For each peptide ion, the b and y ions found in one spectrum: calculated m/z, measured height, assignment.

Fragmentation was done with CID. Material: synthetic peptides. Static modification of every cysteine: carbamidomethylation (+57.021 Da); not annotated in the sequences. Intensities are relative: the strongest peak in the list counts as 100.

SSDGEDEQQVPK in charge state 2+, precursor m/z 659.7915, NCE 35
(244.166, 60) (y2)
(290.098, 2) (b3)
(343.234, 14) (y3)
(347.120, 1) (b4)
(422.214, 1) (y7²⁺)
(471.293, 9) (y4)
(476.162, 9) (b5)
(486.735, 1) (y8²⁺)
(515.246, 2) (y9²⁺)
(572.759, 23) (y10²⁺)
(591.189, 8) (b6)
(599.351, 13) (y5)
(616.276, 4) (y11²⁺)
(720.232, 6) (b7)
(728.394, 11) (y6)
(843.421, 35) (y7)
(848.290, 6) (b8)
(972.463, 6) (y8)
(976.349, 13) (b9)
(1029.485, 12) (y9)
(1075.417, 100) (b10)
(1144.512, 6) (y10)
(1172.470, 2) (b11)
(1231.544, 1) (y11)

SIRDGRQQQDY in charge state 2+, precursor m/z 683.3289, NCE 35
(201.123, 1) (b2)
(265.140, 1) (b5²⁺)
(297.108, 1) (y2)
(343.191, 1) (b6²⁺)
(357.224, 5) (b3)
(407.220, 4) (b7²⁺)
(419.196, 1) (y6²⁺)
(425.167, 1) (y3)
(471.249, 4) (b8²⁺)
(472.251, 30) (b4)
(529.273, 1) (b5)
(535.279, 6) (b9²⁺)
(553.225, 1) (y4)
(583.271, 1) (y9²⁺)
(592.792, 100) (b10²⁺)
(685.374, 1) (b6)
(813.433, 1) (b7)
(837.385, 1) (y6)
(894.406, 33) (y7)
(941.491, 1) (b8)
(1009.433, 8) (y8)
(1069.550, 1) (b9)
(1165.534, 1) (y9)

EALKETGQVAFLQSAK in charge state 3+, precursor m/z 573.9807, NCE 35
(201.087, 2) (b2)
(218.150, 2) (y2)
(273.666, 1) (y5²⁺)
(286.158, 1) (b5²⁺)
(305.182, 12) (y3)
(314.171, 1) (b3)
(347.200, 13) (y6²⁺)
(365.193, 2) (b7²⁺)
(382.719, 15) (y7²⁺)
(429.222, 7) (b8²⁺)
(432.253, 12) (y8²⁺)
(433.241, 29) (y4)
(442.266, 1) (b4)
(478.756, 26) (b9²⁺)
(496.282, 6) (y9²⁺)
(514.275, 26) (b10²⁺)
(524.793, 3) (y10²⁺)
(546.325, 32) (y5)
(587.809, 9) (b11²⁺)
(639.838, 1) (y12²⁺)
(644.351, 12) (b12²⁺)
(672.356, 1) (b6)
(693.393, 100) (y6)
(703.886, 6) (y13²⁺)
(708.380, 11) (b13²⁺)
(729.378, 5) (b7)
(751.896, 6) (b14²⁺)
(760.428, 44) (y14²⁺)
(764.430, 55) (y7)
(787.415, 5) (b15²⁺)
(857.436, 12) (b8)
(863.499, 13) (y8)
(956.505, 3) (b9)
(991.557, 1) (y9)
(1027.542, 2) (b10)
(1048.579, 1) (y10)
(1174.610, 1) (b11)
(1287.694, 1) (b12)

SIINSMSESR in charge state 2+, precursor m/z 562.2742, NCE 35
(175.119, 4) (y1)
(201.123, 32) (b2)
(262.151, 14) (y2)
(305.137, 1) (y5²⁺)
(314.207, 21) (b3)
(348.653, 1) (y6²⁺)
(391.194, 12) (y3)
(405.674, 1) (y7²⁺)
(428.250, 13) (b4)
(462.216, 100) (y8²⁺)
(478.226, 43) (y4)
(515.282, 15) (b5)
(518.758, 5) (y9²⁺)
(609.266, 31) (y5)
(646.323, 12) (b6)
(696.298, 49) (y6)
(733.355, 4) (b7)
(810.341, 92) (y7)
(862.398, 8) (b8)
(923.425, 100) (y8)
(949.430, 5) (b9)
(1036.509, 1) (y9)